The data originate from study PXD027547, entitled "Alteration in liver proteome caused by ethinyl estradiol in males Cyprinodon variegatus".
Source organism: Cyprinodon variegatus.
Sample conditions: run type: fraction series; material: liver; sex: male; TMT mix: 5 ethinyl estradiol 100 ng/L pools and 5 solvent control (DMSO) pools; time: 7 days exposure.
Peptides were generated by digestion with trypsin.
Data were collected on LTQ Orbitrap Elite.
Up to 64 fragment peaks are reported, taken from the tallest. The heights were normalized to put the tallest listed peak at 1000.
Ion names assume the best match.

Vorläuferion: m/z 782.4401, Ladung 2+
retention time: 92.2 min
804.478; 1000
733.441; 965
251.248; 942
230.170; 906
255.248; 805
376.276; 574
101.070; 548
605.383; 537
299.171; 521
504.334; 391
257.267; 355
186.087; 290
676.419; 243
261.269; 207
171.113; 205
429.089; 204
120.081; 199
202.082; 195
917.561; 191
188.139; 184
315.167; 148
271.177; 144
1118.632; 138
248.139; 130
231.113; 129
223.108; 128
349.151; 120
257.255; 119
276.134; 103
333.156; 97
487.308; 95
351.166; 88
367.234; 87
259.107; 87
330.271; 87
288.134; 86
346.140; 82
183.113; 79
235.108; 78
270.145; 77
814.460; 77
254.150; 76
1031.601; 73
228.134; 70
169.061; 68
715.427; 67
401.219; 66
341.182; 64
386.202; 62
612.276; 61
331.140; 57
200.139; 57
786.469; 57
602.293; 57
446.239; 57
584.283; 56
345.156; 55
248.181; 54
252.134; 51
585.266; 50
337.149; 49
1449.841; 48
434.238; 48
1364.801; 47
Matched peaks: 376.276 y1 +K(+229.16) | 504.334 y2 +Q | 605.383 y3 +T | 676.419 y4 +A | 733.441 y5 +G | 804.478 y6 +A | 917.561 y7 +L | 1031.601 y8 +N | 1118.632 y9 +S | 171.113 b2 +LG | 299.171 b3 +Q | 446.239 b4 +F | 487.308 y2-NH3 | 715.427 y5-H2O | 786.469 y6-H2O | 271.177 a3 | 186.087 int(GQ) | 200.139 int(NL-CO) | 202.082 int(SN) | 228.134 int(NL) | 235.108 int(FS) | 248.139 int(QF-CO) | 276.134 int(QF) | 315.167 int(SNL) | 331.140 int(FSN-H2O) | 333.156 int(GQF) | 349.151 int(FSN) | 386.202 int(SNLA) | 101.070 Q immonium | 120.081 F immonium | 230.170 cleaved tag
Call: LGQFSNLAGATQK(+229.16)
How sure: 99%
Modified residues: a TMT 6/10/11-plex tag on K13
Calculated monoisotopic mass: 1562.8619 Da
Precursor mass error: +2.4 ppm
Backbone bonds with an ion: 11 of 12
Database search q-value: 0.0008
Protein: 15-hydroxyprostaglandin dehydrogenase [NAD(+)] (A0A3Q2EKM4)
Residues: 198-210
Protein's organism: Cyprinodon variegatus
Observed mass: 1562.866 Da
Order not shown by the fragments: L1-G2